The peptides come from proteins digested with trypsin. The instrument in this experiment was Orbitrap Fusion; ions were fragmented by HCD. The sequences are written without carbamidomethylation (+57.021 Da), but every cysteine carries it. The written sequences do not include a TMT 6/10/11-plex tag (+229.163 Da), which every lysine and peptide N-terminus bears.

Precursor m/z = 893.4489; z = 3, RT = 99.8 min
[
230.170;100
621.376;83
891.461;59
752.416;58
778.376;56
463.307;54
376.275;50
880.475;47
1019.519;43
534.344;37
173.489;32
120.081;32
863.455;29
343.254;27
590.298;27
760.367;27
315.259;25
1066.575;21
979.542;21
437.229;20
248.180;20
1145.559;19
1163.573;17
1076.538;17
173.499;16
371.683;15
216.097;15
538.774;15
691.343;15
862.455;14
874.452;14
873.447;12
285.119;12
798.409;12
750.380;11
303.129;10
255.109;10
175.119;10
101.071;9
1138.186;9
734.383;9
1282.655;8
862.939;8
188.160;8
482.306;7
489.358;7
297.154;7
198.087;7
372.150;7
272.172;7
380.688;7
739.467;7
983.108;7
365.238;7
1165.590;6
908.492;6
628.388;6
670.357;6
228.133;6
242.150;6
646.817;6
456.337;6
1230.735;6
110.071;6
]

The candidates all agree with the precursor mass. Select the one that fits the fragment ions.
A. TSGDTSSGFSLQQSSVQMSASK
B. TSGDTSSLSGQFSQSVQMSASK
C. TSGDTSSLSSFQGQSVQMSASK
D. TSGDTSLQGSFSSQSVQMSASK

TSGDTSLQGSFSSQSVQMSASK, option D. Match counts for b and y ions: 11 for A, 11 for B, 11 for C and 15 for D.

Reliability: very strong
Fragment ions: 101.071 is imm(Q), 120.081 is imm(F), 198.087 is internal SQ-H2O, 216.097 is internal SQ, 228.133 is internal VQ, 230.170 is cleaved tag, 242.150 is internal LQ, 285.119 is internal SSQ-H2O, 303.129 is internal SSQ, 376.275 is y1, 463.307 is y2, 534.344 is y3, 590.298 is b4, 621.376 is y4, 691.343 is b5, 750.380 is a6, 752.416 is y5, 760.367 is b6-H2O, 778.376 is b6, 863.455 is y6-NH3, 873.447 is b7-H2O, 874.452 is b7-H2O M+1, 880.475 is y6, 891.461 is b7, 979.542 is y7, 1019.519 is b8, 1066.575 is y8, 1076.538 is b9, 1145.559 is b10-H2O, 1163.573 is b10